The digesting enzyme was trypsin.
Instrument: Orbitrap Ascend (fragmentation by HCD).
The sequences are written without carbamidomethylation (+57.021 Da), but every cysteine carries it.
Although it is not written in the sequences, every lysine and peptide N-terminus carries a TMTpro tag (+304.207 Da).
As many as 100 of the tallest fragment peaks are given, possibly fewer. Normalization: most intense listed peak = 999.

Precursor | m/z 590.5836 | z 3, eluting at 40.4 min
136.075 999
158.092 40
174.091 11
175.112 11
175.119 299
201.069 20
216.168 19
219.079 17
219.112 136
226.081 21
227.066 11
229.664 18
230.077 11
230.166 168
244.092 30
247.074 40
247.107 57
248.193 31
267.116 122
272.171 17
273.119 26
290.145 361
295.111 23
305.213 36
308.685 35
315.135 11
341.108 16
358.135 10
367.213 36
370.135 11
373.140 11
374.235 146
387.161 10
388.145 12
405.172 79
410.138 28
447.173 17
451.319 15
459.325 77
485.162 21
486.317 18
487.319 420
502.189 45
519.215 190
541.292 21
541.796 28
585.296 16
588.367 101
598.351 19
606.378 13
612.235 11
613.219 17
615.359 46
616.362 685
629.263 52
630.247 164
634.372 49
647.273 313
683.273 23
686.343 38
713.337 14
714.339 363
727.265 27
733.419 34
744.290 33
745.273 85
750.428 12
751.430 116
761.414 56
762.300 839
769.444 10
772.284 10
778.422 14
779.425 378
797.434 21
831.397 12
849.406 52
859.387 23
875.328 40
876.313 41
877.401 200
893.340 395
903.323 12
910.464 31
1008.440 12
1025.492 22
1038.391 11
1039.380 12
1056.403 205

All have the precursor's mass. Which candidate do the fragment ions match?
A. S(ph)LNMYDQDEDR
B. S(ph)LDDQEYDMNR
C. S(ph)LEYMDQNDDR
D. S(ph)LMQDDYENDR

S(ph)LEYMDQNDDR (C). Matches (b and y ions) = 3 for A, 2 for B, 13 for C and 4 for D.

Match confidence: very high
Fragment matches: {"Y immonium": 136.075, "y1-NH3": 158.092, "y1": 175.119, "int. MD-CO": 219.079, "int. ND": 230.077, "int. DQ": 244.092, "int. MD": 247.074, "int. YM-CO": 267.116, "y2-NH3": 273.119, "y2": 290.145, "int. YM": 295.111, "cleaved tag": 305.213, "y5-H2O 2+": 315.135, "int. DQN": 358.135, "y6-NH3 2+": 373.140, "y3-H2O": 387.161, "y3-NH3": 388.145, "y3": 405.172, "int. YMD": 410.138, "y7 2+": 447.173, "b2-H3PO4": 487.319, "y4-NH3": 502.189, "y4": 519.215, "b2": 585.296, "b3-H3PO4": 616.362, "y5-H2O": 629.263, "y5-NH3": 630.247, "y5": 647.273, "a3": 686.343, "b3": 714.339, "y6-H2O": 744.290, "y6-NH3": 745.273, "y6": 762.300, "b4-H3PO4": 779.425, "a4": 849.406, "b4-H2O": 859.387, "y7-H2O": 875.328, "y7-NH3": 876.313, "b4": 877.401, "y7": 893.340, "b5-H3PO4": 910.464, "b5": 1008.440, "b6-H3PO4": 1025.492, "y8-H2O": 1038.391, "y8-NH3": 1039.380, "y8": 1056.403}